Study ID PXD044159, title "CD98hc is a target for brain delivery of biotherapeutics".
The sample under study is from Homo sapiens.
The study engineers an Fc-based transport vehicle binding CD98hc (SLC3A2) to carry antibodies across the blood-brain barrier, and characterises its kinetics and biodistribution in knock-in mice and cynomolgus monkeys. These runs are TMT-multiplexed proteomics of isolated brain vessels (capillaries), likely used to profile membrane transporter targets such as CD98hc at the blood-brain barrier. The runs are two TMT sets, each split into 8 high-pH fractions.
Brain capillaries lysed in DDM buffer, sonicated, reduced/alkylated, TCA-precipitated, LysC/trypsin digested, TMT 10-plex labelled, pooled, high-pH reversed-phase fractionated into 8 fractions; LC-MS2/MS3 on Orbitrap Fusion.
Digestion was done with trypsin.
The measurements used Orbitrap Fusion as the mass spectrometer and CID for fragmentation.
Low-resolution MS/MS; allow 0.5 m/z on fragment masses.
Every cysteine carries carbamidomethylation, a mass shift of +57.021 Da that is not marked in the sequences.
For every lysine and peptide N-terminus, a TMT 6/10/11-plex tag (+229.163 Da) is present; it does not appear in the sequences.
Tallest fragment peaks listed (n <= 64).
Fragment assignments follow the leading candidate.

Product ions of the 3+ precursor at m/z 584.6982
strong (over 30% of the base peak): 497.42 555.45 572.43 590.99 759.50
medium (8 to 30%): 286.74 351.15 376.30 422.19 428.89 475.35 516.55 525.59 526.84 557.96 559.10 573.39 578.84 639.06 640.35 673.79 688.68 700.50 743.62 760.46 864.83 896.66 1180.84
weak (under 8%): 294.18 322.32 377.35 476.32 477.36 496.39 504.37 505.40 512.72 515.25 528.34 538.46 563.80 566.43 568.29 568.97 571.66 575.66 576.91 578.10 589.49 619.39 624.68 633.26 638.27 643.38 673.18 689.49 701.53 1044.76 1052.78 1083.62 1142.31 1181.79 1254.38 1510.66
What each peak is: 286.74 = y3++ | 322.32 = y4++ | 376.30 = y1+ | 377.35 = y1+ M+1 | 428.89 = b6++ | 475.35 = y2+ | 477.36 = b7++ | 497.42 = y8++ | 515.25 = b3+ | 526.84 = b8++ | 555.45 = b9++ | 572.43 = y3+ | 573.39 = y3+ M+1 | 578.84 = precursor-H2O+++ | 590.99 = b10++ | 619.39 = y10++ | 643.38 = y4+ | 700.50 = y5+ | 701.53 = y5+ M+1 | 759.50 = b5+ | 760.46 = b5+ M+1 | 896.66 = y7+ | 1052.78 = b8+ | 1180.84 = b10+ | 1181.79 = b10+ M+1
Candidates, best first:
#1 LTAPFPPVGAPVK | high
Calculated mass: 1751.0751 Da
Intensity explained: 67%
Neutral mass: 1751.073 Da
Termini: one end was not made by the enzyme